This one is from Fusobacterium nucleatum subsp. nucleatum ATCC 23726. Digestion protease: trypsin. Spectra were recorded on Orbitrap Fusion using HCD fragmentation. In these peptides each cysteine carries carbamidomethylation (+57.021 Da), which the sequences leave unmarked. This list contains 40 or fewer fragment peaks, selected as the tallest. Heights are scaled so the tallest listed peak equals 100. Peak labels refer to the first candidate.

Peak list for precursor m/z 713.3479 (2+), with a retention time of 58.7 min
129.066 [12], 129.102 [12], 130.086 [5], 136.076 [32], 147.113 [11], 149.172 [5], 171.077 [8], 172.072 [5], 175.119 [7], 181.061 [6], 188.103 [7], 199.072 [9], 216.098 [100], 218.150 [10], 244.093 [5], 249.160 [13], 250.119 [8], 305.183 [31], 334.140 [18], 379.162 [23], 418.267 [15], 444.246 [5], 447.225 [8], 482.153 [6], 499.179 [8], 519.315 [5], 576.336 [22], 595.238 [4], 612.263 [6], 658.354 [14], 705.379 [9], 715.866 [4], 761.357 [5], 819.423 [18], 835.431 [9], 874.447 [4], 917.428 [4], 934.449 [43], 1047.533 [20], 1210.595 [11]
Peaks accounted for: 147.113: y1 | 218.150: y2 | 305.183: y3 | 418.267: y4 | 519.315: y5 | 576.336: y6 | 705.379: y7 | 819.423: y8 | 934.449: y9 | 1047.533: y10 | 1210.595: y11 | 216.098: b2 | 379.162: b3 | 129.102: y1-H2O | 130.086: y1-NH3 | 917.428: y9-NH3 | 199.072: b2-NH3 | 188.103: a2 | 244.093: NE internal | 136.076: imm. Y
Peptide: TNYLDNEGTISAK (confidence 50%) or TNYIDNEGTISAK (confidence 50%)
Mass alone cannot separate the I and L versions.